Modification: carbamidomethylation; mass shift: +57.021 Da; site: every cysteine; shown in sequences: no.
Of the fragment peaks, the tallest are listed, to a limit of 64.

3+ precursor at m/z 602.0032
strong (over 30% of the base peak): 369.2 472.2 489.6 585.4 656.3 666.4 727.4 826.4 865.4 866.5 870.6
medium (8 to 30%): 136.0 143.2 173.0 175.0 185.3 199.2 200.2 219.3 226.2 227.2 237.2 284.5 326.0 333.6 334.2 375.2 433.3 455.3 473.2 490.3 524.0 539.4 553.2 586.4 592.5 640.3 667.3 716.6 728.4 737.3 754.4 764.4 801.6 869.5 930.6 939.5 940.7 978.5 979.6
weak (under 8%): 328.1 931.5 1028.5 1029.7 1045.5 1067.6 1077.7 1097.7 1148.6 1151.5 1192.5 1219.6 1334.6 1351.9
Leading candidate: PQPTELAQLVAALPNNK
Probability correct: 0.99
Molecular formula: C80H134N22O25 | Error: -0.7 ppm | Cleavages seen: 11 of 16 | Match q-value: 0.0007 | Protein's organism: Danio rerio | Observed mass: 1802.988 Da | Termini: one end was not made by the enzyme
Marked peaks: y3 = 375.2, y4 = 472.2, y5 = 585.4, y6 = 656.3, y7 = 727.4, y8 = 826.4, y9 = 939.5, y10 = 1067.6, b2 = 226.2, b5 = 553.2, b6 = 666.4, b7 = 737.3, b7^2 = 369.2, b8 = 865.4, b8^2 = 433.3, b9 = 978.5, b9^2 = 489.6, b10 = 1077.7, b10^2 = 539.4, b11 = 1148.6, b12 = 1219.6, y4-NH3 = 455.3, y4 13C = 473.2, y5 13C = 586.4, b6 13C = 667.3, y7 13C = 728.4, b8 13C = 866.5, y9 13C = 940.7, b9 13C = 979.6

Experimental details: The biological material was derived from Danio rerio. Sample details: material: extracellular vesicles. Digested with trypsin. Spectra were acquired by HCD fragmentation; the instrument was LTQ Orbitrap. Low-resolution MS/MS; allow 0.5 m/z on fragment masses.